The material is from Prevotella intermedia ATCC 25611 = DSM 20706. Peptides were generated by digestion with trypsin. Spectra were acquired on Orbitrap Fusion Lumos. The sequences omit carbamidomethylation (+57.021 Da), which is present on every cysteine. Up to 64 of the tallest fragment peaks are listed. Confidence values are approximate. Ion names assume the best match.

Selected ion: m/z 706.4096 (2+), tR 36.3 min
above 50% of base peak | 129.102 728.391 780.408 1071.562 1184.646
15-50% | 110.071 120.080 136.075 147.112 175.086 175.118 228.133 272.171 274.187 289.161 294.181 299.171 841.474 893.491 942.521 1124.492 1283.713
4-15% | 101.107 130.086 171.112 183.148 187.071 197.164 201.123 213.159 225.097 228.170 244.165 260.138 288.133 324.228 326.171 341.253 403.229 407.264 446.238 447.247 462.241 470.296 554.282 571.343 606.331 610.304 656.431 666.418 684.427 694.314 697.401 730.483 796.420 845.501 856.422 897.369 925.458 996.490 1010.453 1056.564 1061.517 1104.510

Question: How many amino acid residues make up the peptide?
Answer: 12 residues.

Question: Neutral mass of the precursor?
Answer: With 1.00728 as the proton mass, (m/z − 1.00728) × 2 = 1410.805 Da.

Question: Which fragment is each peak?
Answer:
- 101.107: a1
- 175.118: y1
- 228.170: b2
- 274.187: y2
- 324.228: b3-NH3
- 326.171: internal-PLD
- 341.253: b3
- 403.229: y3
- 470.296: b4
- 554.282: internal-PLDEV
- 571.343: b5
- 656.431: a6
- 666.418: b6-H2O
- 684.427: b6
- 697.401: precursor-H2O^2+
- 728.391: y6
- 841.474: y7
- 942.521: y8
- 1071.562: y9
- 1184.646: y10
- 1283.713: y11

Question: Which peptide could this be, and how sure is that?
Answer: KVLETIPLDEVR - confident, 99%